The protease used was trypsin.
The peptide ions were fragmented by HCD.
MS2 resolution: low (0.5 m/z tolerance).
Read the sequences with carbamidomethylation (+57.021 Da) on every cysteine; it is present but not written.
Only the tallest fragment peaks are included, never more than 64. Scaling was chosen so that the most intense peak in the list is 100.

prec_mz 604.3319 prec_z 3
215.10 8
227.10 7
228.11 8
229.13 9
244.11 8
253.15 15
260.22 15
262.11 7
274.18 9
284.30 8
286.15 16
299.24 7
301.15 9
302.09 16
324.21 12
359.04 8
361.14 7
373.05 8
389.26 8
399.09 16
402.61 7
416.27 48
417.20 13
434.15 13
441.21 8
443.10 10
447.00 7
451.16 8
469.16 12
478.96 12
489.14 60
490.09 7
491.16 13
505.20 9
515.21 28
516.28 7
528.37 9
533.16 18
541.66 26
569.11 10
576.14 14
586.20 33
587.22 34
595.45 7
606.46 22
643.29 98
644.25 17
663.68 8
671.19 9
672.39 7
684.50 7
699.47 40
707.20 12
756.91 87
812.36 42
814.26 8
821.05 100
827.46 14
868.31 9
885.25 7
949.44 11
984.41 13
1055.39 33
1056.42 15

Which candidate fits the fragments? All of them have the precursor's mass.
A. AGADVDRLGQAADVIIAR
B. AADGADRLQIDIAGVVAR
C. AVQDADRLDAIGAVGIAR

AVQDADRLDAIGAVGIAR, choice C.

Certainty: very high
Peak assignments: [(359.04, "y3+"), (416.27, "y4+"), (515.21, "y5+"), (586.20, "y6+"), (643.29, "y7+"), (827.46, "y9+"), (606.46, "y12++"), (663.68, "y13++"), (443.10, "y13+++"), (699.47, "y14++"), (756.91, "y15++"), (505.20, "y15+++"), (821.05, "y16++"), (299.24, "b3+"), (984.41, "b9+"), (1055.39, "b10+"), (228.11, "y2-H2O+"), (528.37, "y11++ or b10++"), (417.20, "y4+ iso1"), (516.28, "y5+ iso1"), (644.25, "y7+ iso1"), (1056.42, "b10+ iso1")]